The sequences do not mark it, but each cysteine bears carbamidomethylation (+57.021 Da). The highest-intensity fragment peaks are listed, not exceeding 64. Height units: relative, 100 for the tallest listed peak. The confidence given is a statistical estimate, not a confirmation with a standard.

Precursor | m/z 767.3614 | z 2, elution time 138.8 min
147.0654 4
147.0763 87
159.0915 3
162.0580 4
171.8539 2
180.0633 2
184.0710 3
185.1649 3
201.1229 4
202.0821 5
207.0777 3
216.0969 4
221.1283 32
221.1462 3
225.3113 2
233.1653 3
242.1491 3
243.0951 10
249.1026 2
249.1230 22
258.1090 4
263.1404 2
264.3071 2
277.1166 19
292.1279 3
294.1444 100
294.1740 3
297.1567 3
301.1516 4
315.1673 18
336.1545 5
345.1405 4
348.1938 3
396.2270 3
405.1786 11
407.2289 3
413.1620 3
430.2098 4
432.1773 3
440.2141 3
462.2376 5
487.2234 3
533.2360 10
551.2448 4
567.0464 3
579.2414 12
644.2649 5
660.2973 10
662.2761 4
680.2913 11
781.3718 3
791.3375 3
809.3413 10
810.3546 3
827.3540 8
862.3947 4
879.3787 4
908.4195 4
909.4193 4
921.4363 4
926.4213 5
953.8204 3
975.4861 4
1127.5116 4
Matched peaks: 147.08: y1; 294.14: y2; 407.23: y3; 249.12: b2; 336.15: b3; 551.24: b5; 680.29: b6; 827.35: b7; 926.42: b8; 277.12: y2-NH3; 405.18: b4-H2O; 533.24: b5-H2O; 662.28: b6-H2O; 809.34: b7-H2O; 908.42: b8-H2O; 221.13: a2; 184.07: internal-NS-H2O; 201.12: internal-SL; 202.08: internal-NS; 216.10: internal-SQ; 258.11: internal-QE; 297.16: internal-NSL-H2O; 301.15: internal-VNS; 315.17: internal-NSL; 345.14: internal-SQE; 348.19: internal-SLF; 462.24: internal-NSLF; 909.42: b8-H2O isotope
Hits:
1. TFSSQEFVNSLFQ - very strong
Precursor mass error: -4.2 ppm | Bond coverage: 9 of 12 | Protein match: Signal recognition particle receptor FtsY (ftsY, A0A1Z3NAD6) | Location: 390-402 | Species: Bdellovibrio bacteriovorus | Residues whose order the peaks leave open: T1-F2, S4-Q5, N9-S10

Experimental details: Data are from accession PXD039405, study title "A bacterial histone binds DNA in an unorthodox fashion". Conditions of this sample: organism: Bdellovibrio bacteriovorus; material: cells; extract: whole cell extract; method: Q Exactive, HCD, 120 min gradient. Protein cleavage by trypsin. How were the ions fragmented? By HCD.